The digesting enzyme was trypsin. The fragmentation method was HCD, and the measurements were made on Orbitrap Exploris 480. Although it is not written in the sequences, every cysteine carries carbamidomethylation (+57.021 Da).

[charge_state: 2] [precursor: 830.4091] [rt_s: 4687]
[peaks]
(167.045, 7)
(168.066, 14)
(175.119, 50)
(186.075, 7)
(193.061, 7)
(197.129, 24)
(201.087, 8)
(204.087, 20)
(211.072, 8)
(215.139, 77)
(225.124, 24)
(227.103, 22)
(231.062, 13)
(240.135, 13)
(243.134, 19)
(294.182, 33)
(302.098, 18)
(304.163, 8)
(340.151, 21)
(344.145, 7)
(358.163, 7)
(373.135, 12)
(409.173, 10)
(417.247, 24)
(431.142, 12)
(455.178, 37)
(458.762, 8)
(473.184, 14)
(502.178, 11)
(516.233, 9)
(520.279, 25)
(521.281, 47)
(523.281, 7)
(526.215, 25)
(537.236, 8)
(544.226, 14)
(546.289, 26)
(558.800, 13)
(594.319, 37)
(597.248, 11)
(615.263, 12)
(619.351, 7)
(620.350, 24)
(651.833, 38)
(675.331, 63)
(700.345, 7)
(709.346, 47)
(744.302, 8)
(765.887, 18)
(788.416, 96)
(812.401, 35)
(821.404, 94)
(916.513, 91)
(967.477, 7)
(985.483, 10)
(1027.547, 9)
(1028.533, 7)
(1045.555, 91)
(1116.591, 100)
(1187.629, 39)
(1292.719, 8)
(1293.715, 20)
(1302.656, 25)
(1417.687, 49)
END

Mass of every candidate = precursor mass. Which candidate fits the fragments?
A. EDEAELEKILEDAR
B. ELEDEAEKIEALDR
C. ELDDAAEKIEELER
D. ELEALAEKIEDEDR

Answer C: ELDDAAEKIEELER. Number of matched b and y ions: 2 for A, 5 for B, 26 for C and 5 for D.

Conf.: 0.99
Peak identities: y9 = 1116.591; y6 = 788.416; parent-H2O²⁺ = 821.404; y7 = 916.513; y8 = 1045.555; a2 = 215.139; y5 = 675.331; y1 = 175.119; y12 = 1417.687; y12²⁺ = 709.346; y10 = 1187.629; y11²⁺ = 651.833; b4-H2O = 455.178; y10²⁺ = 594.319; y4 = 546.289; b5-H2O = 526.215; y11 = 1302.656; y3 = 417.247; b2-H2O = 225.124; b3-H2O = 340.151; b2 = 243.134; internal-DDA = 302.098; y13²⁺ = 765.887; b4 = 473.184; b5 = 544.226; y9²⁺ = 558.800; internal-DD = 231.062; b6 = 615.263; internal-DDAA = 373.135; b6-H2O = 597.248; b9 = 985.483; a5 = 516.233; y8-H2O = 1027.547; y2 = 304.163; y7²⁺ = 458.762; b7 = 744.302; internal-AE = 201.087; internal-LDD = 344.145; b9-H2O = 967.477; b3 = 358.163; y12-H2O²⁺ = 700.345; y8-NH3 = 1028.533; y8²⁺ = 523.281